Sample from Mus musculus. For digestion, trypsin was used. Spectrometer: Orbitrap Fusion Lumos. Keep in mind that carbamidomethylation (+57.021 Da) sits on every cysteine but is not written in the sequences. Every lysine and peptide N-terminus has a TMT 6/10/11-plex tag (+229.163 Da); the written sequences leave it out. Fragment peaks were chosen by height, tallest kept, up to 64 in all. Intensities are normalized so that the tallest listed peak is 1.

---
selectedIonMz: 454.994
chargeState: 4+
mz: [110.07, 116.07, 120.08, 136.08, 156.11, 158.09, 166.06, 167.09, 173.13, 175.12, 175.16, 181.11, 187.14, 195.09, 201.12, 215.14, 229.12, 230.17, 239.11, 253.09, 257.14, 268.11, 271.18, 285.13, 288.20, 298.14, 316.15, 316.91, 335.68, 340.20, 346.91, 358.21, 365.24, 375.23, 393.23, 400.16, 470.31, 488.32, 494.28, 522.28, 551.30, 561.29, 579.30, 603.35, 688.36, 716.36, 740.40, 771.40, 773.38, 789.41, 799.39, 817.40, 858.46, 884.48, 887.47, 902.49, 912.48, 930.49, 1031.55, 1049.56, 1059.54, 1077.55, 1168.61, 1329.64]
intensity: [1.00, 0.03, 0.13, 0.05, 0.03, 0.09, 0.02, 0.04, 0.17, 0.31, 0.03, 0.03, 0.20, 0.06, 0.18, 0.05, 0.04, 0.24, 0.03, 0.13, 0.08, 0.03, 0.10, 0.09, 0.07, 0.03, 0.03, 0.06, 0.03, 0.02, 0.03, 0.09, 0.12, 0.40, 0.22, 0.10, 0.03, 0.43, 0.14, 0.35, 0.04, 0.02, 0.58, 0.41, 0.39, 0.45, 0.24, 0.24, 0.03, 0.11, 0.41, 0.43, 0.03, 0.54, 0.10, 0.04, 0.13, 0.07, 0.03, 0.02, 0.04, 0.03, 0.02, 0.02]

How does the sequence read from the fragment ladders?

The precursor, m/z 454.994 with charge state 4+, has neutral mass 1815.947 Da.

The y ions, taken from the C-terminus, build up from water plus a proton (19.018):
y1 175.12: +156.10 = R
y2 288.20: +113.08 = L/I
y3 375.23: +87.03 = S
y4 488.32: +113.09 = L/I
y5 603.35: +115.03 = D
y6 740.40: +137.05 = H
y7 887.47: +147.07 = F
Step from the final y ion to the whole peptide (MH+): 929.48 = unidentified residues

The b-ion series, read from the N-terminus, with a start of 1.007 (one proton):
b1 393.23: +392.22 = Y with the terminal +229.16
b2 522.28: +129.05 = E
b3 579.30: +57.02 = G
b4 716.36: +137.06 = H
b5 817.40: +101.04 = T
b6 930.49: +113.09 = L/I
b7 1077.55: +147.06 = F
b9 1329.64: +252.09 = a gap, perhaps D + H

Calculated mass 1815.947 Da; matched peptide YEGHTIFHDISLR. The mass differences alone cannot distinguish L from I.

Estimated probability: 99%
Identified fragments: 110.07 is imm(H), 120.08 is imm(F), 136.08 is imm(Y), 158.09 is y1-NH3, 167.09 is int GH-CO, 173.13 is int IS-CO, 175.12 is y1, 187.14 is int TI-CO, 195.09 is int GH, 201.12 is int IS, 215.14 is int TI, 229.12 is int DI, 230.17 is whole tag, 239.11 is int HT, 253.09 is int HD, 257.14 is int FH-CO, 271.18 is y2-NH3, 285.13 is int FH, 288.20 is y2, 298.14 is int DIS-H2O, 316.15 is int DIS, 358.21 is y3-NH3, 365.24 is a1, 375.23 is y3, 393.23 is b1, 400.16 is int FHD, 470.31 is y4-H2O, 488.32 is y4, 494.28 is a2, 522.28 is b2, 551.30 is y9++, 561.29 is b3-H2O, 579.30 is b3, 603.35 is y5, 688.36 is a4, 716.36 is b4, 740.40 is y6, 789.41 is a5, 799.39 is b5-H2O, 817.40 is b5, 887.47 is y7, 902.49 is a6, 912.48 is b6-H2O, 930.49 is b6, 1049.56 is a7, 1059.54 is b7-H2O, 1077.55 is b7, 1329.64 is b9